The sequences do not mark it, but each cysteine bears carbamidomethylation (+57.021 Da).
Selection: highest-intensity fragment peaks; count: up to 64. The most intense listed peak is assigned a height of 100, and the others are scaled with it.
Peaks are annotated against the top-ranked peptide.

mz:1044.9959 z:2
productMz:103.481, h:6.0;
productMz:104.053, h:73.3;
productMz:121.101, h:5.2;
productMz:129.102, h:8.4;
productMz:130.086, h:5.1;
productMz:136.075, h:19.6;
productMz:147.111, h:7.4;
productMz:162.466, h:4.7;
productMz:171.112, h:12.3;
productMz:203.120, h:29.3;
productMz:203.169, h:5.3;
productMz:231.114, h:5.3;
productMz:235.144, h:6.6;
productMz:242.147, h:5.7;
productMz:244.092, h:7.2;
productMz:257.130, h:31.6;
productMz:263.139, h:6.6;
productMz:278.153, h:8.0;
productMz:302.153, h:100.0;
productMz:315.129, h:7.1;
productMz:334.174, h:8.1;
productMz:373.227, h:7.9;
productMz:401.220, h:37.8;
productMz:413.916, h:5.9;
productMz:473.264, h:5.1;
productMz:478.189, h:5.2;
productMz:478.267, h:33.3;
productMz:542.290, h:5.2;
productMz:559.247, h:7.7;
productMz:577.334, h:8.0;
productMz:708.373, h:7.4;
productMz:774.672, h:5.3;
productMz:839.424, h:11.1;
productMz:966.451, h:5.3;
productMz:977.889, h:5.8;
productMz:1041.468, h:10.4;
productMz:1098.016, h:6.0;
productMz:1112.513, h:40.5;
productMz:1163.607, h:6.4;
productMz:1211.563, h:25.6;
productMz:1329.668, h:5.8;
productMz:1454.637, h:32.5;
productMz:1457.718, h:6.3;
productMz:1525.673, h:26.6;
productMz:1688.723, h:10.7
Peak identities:
302.153 → b3
104.053 → imm(M)
1112.513 → y10
401.220 → b4
478.267 → y4
203.120 → int(MV-CO)
1211.563 → y11
136.075 → imm(Y)
171.112 → b2
839.424 → y7
1041.468 → y9
129.102 → y1-H2O
334.174 → int(VYA)
577.334 → y5
278.153 → y2
373.227 → y3-H2O
147.111 → y1
708.373 → y6
244.092 → int(N[+0.9840]Q)
315.129 → int(AN[+0.9840]Q)
263.139 → int(VY)
235.144 → int(VY-CO)
231.114 → int(MV)
478.189 → int(YAN[+0.9840]Q)
130.086 → y1-NH3
Call: GLMVYAN[+0.9840]QVASDMMVSLMK (70%); alternatively GLMVYANQ[+0.9840]VASDMMVSLMK (25%)
Source protein: A-kinase anchor protein 4 (AKAP4, Q5JQC9)
Location: 332-350
Species: Homo sapiens
Precursor neutral mass: 2087.977 Da

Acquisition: Sampled organism(s): Homo sapiens. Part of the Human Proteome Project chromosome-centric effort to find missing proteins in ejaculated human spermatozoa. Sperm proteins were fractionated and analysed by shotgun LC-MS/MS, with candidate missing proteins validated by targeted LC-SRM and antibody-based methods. Sample conditions: material: ejaculated spermatozoa. Protein cleavage by trypsin. Fragmentation mode: HCD.